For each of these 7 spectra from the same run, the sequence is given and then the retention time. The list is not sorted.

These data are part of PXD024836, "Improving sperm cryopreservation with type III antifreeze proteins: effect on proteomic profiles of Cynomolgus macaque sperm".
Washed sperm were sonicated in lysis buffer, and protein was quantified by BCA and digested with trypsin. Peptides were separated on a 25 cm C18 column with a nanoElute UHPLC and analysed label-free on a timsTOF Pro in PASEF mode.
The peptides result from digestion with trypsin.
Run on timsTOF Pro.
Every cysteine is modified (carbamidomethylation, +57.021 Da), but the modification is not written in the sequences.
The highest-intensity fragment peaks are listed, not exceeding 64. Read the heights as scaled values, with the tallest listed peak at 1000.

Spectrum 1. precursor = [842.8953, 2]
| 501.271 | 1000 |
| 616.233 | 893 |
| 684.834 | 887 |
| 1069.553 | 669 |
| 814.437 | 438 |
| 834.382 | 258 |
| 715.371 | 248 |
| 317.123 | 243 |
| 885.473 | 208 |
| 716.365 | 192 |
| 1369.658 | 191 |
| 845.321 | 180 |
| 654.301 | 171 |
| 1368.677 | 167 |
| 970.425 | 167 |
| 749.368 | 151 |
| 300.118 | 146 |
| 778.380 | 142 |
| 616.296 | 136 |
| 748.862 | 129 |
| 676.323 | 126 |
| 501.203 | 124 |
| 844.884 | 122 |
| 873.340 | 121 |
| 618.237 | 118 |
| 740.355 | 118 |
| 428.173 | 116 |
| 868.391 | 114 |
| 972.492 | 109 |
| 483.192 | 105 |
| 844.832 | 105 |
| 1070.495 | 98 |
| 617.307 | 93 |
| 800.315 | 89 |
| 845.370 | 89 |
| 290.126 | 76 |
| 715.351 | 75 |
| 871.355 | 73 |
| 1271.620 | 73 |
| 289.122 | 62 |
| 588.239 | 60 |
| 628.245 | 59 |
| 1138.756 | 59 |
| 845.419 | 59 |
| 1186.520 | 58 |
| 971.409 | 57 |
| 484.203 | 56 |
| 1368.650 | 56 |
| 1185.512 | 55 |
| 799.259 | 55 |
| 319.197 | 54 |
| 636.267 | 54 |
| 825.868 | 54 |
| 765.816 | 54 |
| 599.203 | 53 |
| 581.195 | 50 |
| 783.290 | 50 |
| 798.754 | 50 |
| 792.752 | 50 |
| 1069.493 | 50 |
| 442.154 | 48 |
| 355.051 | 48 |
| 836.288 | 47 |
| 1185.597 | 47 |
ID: MGQPSDPSAVVDPQTR
ID confidence: 0.99
Peaks accounted for:
| m/z | ion |
|---|---|
| 300.118 | int PSD |
| 317.123 | b3 |
| 428.173 | int QPSD |
| 483.192 | b5-H2O |
| 484.203 | int PSDPS |
| 501.203 | b5 |
| 501.271 | y4 |
| 588.239 | a6 |
| 599.203 | b6-NH3 |
| 616.233 | b6 |
| 616.296 | y5 |
| 676.323 | y13-NH3^2 |
| 684.834 | y13^2 |
| 715.371 | y6 |
| 740.355 | y14-NH3^2 |
| 748.862 | y14^2 |
| 749.368 | y14^2 iso1 |
| 783.290 | b8-NH3 |
| 800.315 | b8 |
| 814.437 | y7 |
| 834.382 | prec-NH3^2 |
| 871.355 | b9 |
| 885.473 | y8 |
| 970.425 | b10 |
| 972.492 | y9 |
| 1069.493 | b11 |
| 1069.553 | y10 |
| 1271.620 | y12 |
| 1368.677 | y13 |
Elution time: 22.0 minutes

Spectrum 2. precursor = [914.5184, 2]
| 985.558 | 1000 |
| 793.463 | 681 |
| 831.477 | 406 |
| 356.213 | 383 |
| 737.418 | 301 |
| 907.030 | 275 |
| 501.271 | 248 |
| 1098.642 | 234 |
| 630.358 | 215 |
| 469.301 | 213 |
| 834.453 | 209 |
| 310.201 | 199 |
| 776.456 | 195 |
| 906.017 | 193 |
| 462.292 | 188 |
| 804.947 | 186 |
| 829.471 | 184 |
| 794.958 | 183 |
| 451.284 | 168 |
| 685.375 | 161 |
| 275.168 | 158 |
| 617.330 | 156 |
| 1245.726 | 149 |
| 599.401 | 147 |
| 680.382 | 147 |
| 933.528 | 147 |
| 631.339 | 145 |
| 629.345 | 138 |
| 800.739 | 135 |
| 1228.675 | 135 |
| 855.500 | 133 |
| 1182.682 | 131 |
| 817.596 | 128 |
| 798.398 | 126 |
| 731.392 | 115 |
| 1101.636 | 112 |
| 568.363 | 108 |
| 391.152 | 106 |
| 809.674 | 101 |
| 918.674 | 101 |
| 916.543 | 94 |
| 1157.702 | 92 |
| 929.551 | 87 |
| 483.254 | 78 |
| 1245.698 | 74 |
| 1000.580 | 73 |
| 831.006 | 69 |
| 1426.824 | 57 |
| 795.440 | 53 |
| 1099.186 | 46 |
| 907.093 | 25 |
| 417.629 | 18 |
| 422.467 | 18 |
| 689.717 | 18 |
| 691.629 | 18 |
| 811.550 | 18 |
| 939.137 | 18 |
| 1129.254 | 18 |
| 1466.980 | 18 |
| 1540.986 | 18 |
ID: EILLNFIGVTVKPEQK
ID confidence: 0.99
Peaks accounted for:
| m/z | ion |
|---|---|
| 275.168 | y2 |
| 356.213 | b3 |
| 451.284 | b4-H2O |
| 469.301 | b4 |
| 483.254 | y4-H2O |
| 501.271 | y4 |
| 629.345 | y5 |
| 680.382 | y12^2 |
| 793.463 | y14^2 |
| 829.471 | y7 |
| 906.017 | prec-NH3^2 |
| 985.558 | y9 |
| 1098.642 | y10 |
| 1182.682 | b11-NH3 |
| 1228.675 | y11-NH3 |
| 1245.726 | y11 |
Elution time: 61.0 minutes

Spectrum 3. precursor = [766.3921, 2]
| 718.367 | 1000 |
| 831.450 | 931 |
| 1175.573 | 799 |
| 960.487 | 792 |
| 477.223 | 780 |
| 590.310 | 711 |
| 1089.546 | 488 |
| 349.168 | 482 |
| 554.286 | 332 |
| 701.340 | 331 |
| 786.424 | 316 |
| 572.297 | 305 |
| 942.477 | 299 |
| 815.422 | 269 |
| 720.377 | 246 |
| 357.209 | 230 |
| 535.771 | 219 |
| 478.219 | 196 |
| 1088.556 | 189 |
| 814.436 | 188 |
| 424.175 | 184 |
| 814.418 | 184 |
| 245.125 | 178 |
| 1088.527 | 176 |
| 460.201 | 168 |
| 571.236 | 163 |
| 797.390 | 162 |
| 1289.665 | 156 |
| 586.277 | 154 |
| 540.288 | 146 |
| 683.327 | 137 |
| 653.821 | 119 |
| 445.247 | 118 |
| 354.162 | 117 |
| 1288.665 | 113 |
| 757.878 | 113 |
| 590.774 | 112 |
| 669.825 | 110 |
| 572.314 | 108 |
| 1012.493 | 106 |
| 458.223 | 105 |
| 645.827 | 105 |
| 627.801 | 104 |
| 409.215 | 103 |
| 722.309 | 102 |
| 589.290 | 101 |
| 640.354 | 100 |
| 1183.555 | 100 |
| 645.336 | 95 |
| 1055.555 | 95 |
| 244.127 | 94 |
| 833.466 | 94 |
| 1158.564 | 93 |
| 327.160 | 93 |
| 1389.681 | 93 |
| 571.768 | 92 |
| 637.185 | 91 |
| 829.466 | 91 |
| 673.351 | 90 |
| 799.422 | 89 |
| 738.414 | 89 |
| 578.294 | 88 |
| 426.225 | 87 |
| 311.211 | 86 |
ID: SGVLSQELQLQSDK
ID confidence: 0.99
Peaks accounted for:
| m/z | ion |
|---|---|
| 244.127 | b3 |
| 349.168 | y3 |
| 357.209 | b4 |
| 426.225 | b5-H2O |
| 458.223 | int LSQE |
| 460.201 | y4-NH3 |
| 477.223 | y4 |
| 535.771 | y9-H2O^2 |
| 554.286 | b6-H2O |
| 572.297 | b6 |
| 590.310 | y5 |
| 683.327 | b7-H2O |
| 701.340 | b7 |
| 718.367 | y6 |
| 757.878 | prec-NH3^2 |
| 786.424 | a8 |
| 797.390 | b8-NH3 |
| 814.418 | b8 |
| 831.450 | y7 |
| 942.477 | b9 |
| 960.487 | y8 |
| 1055.555 | b10 |
| 1088.556 | y9 |
| 1158.564 | y10-NH3 |
| 1175.573 | y10 |
| 1288.665 | y11 |
| 1289.665 | y11 iso1 |
Elution time: 33.5 minutes

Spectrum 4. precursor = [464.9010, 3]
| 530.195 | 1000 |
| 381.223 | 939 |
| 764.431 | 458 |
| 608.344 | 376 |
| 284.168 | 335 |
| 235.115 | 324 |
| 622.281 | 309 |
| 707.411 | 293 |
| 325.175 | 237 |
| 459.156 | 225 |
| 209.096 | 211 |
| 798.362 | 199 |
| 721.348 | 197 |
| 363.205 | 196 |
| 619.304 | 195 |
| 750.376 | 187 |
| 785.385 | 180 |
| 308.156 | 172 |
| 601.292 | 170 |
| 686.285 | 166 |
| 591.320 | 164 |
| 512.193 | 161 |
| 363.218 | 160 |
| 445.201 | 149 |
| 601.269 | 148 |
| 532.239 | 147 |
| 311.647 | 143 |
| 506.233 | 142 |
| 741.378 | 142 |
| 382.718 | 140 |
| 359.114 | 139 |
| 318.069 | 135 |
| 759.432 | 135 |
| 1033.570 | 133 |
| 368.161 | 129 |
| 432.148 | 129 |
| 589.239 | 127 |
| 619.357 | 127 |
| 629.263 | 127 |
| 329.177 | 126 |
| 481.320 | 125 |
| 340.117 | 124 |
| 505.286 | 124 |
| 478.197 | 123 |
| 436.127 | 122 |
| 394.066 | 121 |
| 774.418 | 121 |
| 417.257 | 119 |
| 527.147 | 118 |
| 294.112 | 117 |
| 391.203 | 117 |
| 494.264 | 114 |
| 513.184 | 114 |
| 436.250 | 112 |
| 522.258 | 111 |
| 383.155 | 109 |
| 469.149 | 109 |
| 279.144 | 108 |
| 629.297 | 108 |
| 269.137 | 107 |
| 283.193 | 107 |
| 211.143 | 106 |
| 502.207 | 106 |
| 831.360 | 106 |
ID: AHSSM[Oxidation]VGVNLPHK
ID confidence: 0.99
Peaks accounted for:
| m/z | ion |
|---|---|
| 284.168 | y2 |
| 381.223 | y3 |
| 382.718 | y7^2 |
| 530.195 | b5 |
| 591.320 | y5-NH3 |
| 601.269 | a6 |
| 608.344 | y5 |
| 629.263 | b6 |
| 686.285 | b7 |
| 707.411 | y6 |
| 764.431 | y7 |
| 1033.570 | y10-CH4SO |
Elution time: 6.6 minutes

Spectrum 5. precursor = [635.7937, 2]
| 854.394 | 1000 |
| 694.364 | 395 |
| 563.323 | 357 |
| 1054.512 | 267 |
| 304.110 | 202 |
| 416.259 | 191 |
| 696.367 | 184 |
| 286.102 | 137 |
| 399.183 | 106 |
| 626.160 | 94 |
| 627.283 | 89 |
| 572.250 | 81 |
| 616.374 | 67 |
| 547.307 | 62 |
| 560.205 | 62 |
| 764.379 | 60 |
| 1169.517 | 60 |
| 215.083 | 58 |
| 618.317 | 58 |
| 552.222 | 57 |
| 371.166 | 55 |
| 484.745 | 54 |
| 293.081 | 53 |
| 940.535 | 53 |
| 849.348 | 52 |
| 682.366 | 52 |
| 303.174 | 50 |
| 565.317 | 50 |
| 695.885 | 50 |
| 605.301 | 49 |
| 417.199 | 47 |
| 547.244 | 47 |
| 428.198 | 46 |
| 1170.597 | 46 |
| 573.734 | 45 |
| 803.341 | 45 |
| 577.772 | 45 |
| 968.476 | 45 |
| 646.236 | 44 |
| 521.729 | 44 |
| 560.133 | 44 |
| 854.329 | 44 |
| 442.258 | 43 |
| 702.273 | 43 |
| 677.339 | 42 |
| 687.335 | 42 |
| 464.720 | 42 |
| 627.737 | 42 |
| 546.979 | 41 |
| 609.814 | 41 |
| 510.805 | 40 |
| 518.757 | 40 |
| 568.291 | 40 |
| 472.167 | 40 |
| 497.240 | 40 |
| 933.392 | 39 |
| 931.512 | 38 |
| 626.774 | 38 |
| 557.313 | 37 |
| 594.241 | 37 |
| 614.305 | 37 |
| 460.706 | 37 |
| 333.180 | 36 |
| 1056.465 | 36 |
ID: TDSICMFLQR
ID confidence: 0.99
Peaks accounted for:
| m/z | ion |
|---|---|
| 286.102 | b3-H2O |
| 303.174 | y2 |
| 304.110 | b3 |
| 399.183 | b4-H2O |
| 416.259 | y3 |
| 417.199 | b4 |
| 518.757 | y8-H2O^2 |
| 552.222 | int ICMF |
| 563.323 | y4 |
| 627.283 | prec-NH3^2 |
| 677.339 | y5-NH3 |
| 694.364 | y5 |
| 854.394 | y6 |
| 1054.512 | y8 |
| 1169.517 | y9 |
Elution time: 44.3 minutes

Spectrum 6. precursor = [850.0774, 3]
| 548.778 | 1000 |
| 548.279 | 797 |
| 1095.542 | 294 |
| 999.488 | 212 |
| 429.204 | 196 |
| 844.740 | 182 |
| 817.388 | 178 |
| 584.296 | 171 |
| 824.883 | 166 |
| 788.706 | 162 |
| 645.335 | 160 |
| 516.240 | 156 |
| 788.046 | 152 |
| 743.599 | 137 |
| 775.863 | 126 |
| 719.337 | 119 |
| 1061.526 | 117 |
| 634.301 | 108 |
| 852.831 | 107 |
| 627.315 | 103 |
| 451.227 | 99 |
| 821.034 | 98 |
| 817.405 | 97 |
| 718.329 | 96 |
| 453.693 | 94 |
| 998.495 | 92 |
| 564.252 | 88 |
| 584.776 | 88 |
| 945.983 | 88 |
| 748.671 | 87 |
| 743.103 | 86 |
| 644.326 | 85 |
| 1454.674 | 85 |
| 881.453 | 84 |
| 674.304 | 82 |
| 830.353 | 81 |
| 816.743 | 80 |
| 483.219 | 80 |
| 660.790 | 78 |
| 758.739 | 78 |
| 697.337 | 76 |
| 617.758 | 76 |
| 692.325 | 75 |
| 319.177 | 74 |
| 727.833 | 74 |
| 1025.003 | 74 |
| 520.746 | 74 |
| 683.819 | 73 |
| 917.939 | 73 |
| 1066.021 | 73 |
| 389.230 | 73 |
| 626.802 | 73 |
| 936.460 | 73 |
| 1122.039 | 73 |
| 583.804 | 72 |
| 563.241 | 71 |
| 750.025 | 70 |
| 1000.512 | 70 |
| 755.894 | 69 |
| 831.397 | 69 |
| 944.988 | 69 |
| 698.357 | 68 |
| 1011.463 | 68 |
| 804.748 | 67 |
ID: VSNQACQHLSGLSAPPWAKPEDR
ID confidence: 0.99
Peaks accounted for:
| m/z | ion |
|---|---|
| 429.204 | b4 |
| 451.227 | y7^2 |
| 483.219 | b5-NH3 |
| 516.240 | y4 |
| 548.279 | y9^2 |
| 548.778 | y9^2 iso1 |
| 583.804 | y10^2 |
| 627.315 | y11^2 |
| 644.326 | y5 |
| 698.357 | y6-NH3 |
| 718.329 | b14-H2O^2 |
| 755.894 | y14^2 |
| 775.863 | b15^2 |
| 788.046 | y21^3 |
| 936.460 | y17-NH3^2 |
| 944.988 | y17^2 |
| 998.495 | y8 |
| 1025.003 | y18^2 |
| 1095.542 | y9 |
Elution time: 30.3 minutes

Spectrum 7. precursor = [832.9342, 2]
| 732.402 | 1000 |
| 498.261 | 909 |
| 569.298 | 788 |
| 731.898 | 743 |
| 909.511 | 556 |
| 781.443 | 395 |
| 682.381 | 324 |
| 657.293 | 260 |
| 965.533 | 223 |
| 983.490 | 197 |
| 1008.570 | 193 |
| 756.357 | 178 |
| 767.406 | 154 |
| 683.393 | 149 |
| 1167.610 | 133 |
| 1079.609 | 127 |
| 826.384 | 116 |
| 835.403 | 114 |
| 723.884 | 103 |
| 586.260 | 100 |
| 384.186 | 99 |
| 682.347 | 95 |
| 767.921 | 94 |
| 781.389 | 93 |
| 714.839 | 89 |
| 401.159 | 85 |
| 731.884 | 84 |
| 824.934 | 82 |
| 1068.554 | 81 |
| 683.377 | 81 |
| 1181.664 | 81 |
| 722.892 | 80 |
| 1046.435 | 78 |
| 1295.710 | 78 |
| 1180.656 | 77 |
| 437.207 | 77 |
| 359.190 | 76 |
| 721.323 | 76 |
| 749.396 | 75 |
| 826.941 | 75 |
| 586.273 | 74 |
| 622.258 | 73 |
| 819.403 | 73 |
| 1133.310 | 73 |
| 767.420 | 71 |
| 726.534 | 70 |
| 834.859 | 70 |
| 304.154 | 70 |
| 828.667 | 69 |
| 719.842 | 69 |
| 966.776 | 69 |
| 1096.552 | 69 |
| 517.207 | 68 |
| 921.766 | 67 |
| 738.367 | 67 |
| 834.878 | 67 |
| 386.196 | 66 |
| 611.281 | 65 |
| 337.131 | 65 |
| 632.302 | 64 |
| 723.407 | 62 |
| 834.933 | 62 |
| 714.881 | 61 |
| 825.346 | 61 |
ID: MAPANTAVQVIAPPER
ID confidence: 0.99
Peaks accounted for:
| m/z | ion |
|---|---|
| 304.154 | y2 |
| 384.186 | y3-NH3 |
| 498.261 | y4 |
| 569.298 | y5 |
| 586.260 | b6 |
| 657.293 | b7 |
| 682.381 | y6 |
| 683.377 | y13^2 |
| 722.892 | y14-H2O^2 |
| 731.898 | y14^2 |
| 732.402 | y14^2 iso1 |
| 756.357 | b8 |
| 767.420 | y15^2 |
| 767.921 | y15^2 iso1 |
| 781.443 | y7 |
| 909.511 | y8 |
| 983.490 | b10 |
| 1008.570 | y9 |
| 1079.609 | y10 |
| 1167.610 | b12 |
| 1180.656 | y11 |
| 1181.664 | y11 iso1 |
Elution time: 34.9 minutes